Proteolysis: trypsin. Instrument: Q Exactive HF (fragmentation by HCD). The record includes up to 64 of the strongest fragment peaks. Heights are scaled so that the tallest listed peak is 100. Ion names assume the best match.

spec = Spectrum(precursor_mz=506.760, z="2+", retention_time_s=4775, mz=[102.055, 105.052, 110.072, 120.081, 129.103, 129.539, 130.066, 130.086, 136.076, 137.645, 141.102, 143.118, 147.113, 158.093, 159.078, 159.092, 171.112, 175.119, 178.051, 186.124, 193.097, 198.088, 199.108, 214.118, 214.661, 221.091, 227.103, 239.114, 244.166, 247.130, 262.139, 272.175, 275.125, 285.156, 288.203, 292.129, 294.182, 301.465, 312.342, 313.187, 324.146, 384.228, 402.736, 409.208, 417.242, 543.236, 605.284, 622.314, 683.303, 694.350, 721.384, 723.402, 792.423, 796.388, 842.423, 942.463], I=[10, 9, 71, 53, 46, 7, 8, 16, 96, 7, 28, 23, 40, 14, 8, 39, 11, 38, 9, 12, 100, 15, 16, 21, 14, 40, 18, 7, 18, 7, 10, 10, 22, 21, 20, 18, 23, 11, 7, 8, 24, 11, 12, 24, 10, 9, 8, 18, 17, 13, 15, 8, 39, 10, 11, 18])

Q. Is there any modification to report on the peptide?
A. None to report.

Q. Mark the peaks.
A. y1 147.113, y2 262.139, y3 409.208, y5 622.314, y6 721.384, y7 792.423, b2 221.091, b3 292.129, y1-18 129.103, y1-17 130.086, y5-17 605.284, a2 193.097, int. AVN 285.156, int. VNV 313.187, imm(F) 120.081, imm(Y) 136.076

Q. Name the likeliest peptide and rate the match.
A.
- GYAVNVFDK [confident]